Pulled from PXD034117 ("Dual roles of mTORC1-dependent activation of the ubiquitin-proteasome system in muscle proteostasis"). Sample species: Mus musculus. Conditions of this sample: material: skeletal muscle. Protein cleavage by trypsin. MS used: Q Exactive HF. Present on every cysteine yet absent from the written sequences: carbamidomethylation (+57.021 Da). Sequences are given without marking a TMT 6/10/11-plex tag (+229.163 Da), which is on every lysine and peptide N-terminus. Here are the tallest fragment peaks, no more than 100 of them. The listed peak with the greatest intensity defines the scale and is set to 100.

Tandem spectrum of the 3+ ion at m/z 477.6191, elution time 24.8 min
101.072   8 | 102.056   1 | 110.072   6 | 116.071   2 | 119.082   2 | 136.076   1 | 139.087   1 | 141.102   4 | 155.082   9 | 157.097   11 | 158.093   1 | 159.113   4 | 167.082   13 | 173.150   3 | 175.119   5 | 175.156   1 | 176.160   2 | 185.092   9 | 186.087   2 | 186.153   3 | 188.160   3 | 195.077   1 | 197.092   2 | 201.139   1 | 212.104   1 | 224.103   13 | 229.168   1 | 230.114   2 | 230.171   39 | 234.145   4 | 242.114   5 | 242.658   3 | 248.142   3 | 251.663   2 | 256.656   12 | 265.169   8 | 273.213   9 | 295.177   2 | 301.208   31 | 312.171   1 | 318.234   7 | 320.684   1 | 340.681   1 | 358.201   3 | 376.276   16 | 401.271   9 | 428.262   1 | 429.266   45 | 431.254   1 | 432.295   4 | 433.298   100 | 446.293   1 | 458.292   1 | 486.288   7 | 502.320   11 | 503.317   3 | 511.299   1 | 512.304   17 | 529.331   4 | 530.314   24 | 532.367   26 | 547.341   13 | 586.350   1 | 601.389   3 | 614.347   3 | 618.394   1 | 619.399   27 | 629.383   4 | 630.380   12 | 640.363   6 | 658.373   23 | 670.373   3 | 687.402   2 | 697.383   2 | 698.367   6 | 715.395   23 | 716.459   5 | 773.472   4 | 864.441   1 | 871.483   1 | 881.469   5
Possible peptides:
1) AQTQGPSVGK: near certain, 99%
Chemical formula: C56[13C]8H109N15[15N]2O19
Error: +4.2 ppm
Intensity explained: 78%
Protein match: Microtubule-associated protein tau (Mapt, P10637)
Protein positions: 310-319
Observed mass: 1429.835 Da
Order not shown by the fragments: none
Matched peaks:
mz,ion
101.07,imm. Q
155.08,internal GP
157.10,internal VG
158.09,internal QG-CO
167.08,internal PS-H2O
185.09,internal PS
186.09,internal QG
212.10,internal QT-H2O
224.10,internal GPS-H2O
230.11,internal QT
230.17,intact tag
242.11,internal GPS
273.21,a1
301.21,b1
376.28,y1
401.27,a2
429.27,b2
433.30,y2
502.32,a3
512.30,b3-H2O
530.31,b3
532.37,y3
601.39,y4-H2O
619.40,y4
630.38,a4
640.36,b4-H2O
658.37,b4
687.40,a5
697.38,b5-H2O
698.37,b5-NH3
715.40,b5
716.46,y5
773.47,y6
881.47,b7-H2O